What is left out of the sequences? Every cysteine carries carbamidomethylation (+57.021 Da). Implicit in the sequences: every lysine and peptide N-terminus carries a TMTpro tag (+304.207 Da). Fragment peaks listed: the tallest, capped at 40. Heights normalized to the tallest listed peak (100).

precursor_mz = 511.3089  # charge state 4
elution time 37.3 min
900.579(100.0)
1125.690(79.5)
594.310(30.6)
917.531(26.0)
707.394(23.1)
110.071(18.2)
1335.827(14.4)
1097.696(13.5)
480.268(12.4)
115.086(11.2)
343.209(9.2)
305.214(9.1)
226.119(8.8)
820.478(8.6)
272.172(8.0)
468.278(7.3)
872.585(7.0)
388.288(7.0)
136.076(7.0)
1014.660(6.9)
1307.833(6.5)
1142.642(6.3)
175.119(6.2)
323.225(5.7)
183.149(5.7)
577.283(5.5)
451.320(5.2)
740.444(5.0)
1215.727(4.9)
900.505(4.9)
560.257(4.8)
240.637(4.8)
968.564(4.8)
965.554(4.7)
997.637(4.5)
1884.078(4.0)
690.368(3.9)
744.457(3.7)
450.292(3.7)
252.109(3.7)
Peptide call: YKPQPLINHAPR
Confidence: secure, 99%
Molecular formula: C82[13C]14H154N22[15N]4O22
Calculated monoisotopic mass: 2041.2082 Da
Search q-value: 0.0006
Protein match: Cyclin-dependent kinase 17 (Cdk17, O35831)
Location: 430-441
Species: Rattus norvegicus
Precursor neutral mass: 2041.206 Da
Interpreted peaks: b2+ at 900.579, b4+ at 1125.690, y5+ at 594.310, y8+ at 917.531, y6+ at 707.394, Imm-H at 110.071, b6+ at 1335.827, a4+ at 1097.696, y4+ at 480.268, y3+ at 343.209, whole tag at 305.214, internal PQ at 226.119, y7+ at 820.478, y2+ at 272.172, b1+ at 468.278, a2+ at 872.585, Imm-Y at 136.076, a6+ at 1307.833, y10+ at 1142.642, y1+ at 175.119, y5-NH3+ at 577.283, y8-NH3+ at 900.505, y4++ at 240.637, b3+ at 997.637, y6-NH3+ at 690.368, internal NH at 252.109

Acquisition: The sample was sourced from Rattus norvegicus. The sample: material: hippocampus; time: aged (70 weeks old at start); tmt mix: ethanol gavage and water gavage rats; fraction: 19. Proteins were proteolysed with trypsin. Instrument: Q Exactive HF.